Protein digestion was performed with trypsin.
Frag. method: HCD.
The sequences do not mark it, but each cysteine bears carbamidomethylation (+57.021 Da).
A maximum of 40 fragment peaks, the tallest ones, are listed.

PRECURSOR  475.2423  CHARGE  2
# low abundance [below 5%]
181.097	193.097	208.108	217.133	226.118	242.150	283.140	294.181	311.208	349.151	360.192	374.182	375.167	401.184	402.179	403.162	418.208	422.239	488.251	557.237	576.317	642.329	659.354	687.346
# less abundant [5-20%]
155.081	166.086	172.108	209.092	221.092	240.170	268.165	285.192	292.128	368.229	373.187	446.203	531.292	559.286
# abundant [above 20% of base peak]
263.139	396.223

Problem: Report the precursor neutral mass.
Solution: Applying (m/z − 1.00728) × 2 yields 948.470 Da.

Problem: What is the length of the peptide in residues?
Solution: Length: 9 residues.

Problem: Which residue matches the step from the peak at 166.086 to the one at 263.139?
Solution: Gap 97.053: proline (P), residue mass 97.053.

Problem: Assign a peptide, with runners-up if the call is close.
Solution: YGAPGLQPF 99%

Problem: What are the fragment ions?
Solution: {"155.081": "int. PG", "166.086": "y1", "193.097": "a2", "221.092": "b2", "226.118": "int. QP", "242.150": "int. LQ", "263.139": "y2", "268.165": "int. PGL", "283.140": "int. GAPG", "292.128": "b3", "373.187": "y3-H2O", "396.223": "int. PGLQ", "418.208": "a5", "446.203": "b5", "531.292": "a6", "559.286": "b6", "659.354": "a7", "687.346": "b7"}

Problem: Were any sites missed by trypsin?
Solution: No missed sites.